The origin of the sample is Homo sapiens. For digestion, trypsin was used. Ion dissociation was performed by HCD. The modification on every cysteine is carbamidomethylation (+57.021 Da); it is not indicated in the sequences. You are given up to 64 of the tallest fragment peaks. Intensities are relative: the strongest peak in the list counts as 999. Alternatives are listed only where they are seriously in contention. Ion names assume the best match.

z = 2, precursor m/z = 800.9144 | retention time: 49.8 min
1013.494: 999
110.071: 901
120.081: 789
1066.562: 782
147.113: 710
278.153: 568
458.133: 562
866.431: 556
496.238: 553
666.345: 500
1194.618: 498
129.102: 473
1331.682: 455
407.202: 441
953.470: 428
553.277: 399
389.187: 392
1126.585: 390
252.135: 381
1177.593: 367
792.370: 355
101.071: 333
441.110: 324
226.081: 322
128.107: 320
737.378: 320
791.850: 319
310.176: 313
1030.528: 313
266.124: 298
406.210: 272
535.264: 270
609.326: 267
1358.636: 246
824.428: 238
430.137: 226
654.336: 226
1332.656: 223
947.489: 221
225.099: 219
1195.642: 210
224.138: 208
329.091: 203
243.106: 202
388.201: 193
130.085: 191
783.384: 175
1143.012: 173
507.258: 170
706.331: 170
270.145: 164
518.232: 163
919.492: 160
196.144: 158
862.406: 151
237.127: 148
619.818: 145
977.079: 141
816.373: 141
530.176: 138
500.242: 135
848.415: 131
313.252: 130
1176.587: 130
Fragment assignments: {"147.113": "y1", "278.153": "y2", "406.210": "y3", "553.277": "y4", "654.336": "y5", "824.428": "y7", "953.470": "y8", "1066.562": "y9", "1194.618": "y10", "1331.682": "y11", "666.345": "y11(2+)", "270.145": "b2", "407.202": "b3", "535.264": "b4", "947.489": "b8", "129.102": "y1-H2O", "130.085": "y1-NH3", "388.201": "y3-H2O", "1176.587": "y10-H2O", "252.135": "b2-H2O", "389.187": "b3-H2O", "518.232": "b4-NH3", "1030.528": "b9-H2O", "1177.593": "b10-H2O", "128.107": "a1", "266.124": "int HQ", "101.071": "imm. Q", "110.071": "imm. H", "120.081": "imm. F"}
Sequence: (ac)-LNHQLEGLTFQMK
Assignment confidence: fairly confident, 90%
Modified residues: acetylation on the N-terminus | Formula: C71H113N19O21S | Mass error: +4.0 ppm | Intensity explained: 55% | Bond coverage: 10 of 12 | Protein match: Apolipoprotein A-IV (APOA4, P06727) | Protein's organism: Homo sapiens | Neutral mass: 1599.814 Da